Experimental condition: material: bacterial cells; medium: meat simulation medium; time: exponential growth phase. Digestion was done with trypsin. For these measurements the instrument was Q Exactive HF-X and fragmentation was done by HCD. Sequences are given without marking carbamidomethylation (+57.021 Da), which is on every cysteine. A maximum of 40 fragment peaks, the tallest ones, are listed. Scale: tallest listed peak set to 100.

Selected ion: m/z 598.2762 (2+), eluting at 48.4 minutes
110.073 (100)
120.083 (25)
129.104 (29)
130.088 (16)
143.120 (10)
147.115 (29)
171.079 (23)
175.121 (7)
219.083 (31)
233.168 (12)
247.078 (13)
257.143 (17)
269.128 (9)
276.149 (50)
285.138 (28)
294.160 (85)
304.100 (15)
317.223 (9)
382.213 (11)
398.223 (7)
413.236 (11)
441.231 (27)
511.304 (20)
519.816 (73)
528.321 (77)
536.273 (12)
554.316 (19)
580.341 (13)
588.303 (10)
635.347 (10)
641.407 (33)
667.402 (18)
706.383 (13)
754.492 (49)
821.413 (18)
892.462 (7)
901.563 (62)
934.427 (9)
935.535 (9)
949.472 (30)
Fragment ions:
* 175.121 = y1
* 536.273 = y4
* 635.347 = y5
* 706.383 = y6
* 821.413 = y7
* 949.472 = y9
* 247.078 = b2
* 304.100 = b3
* 219.083 = a2
Rank 1: DMGADAVVMMR
Match confidence: strong, 90%
Alternative assignments: none close
Modified residues: none | Error: +15.3 ppm | Explained intensity: 14% | Bonds covered: 7 of 10 | Measured neutral mass: 1194.538 Da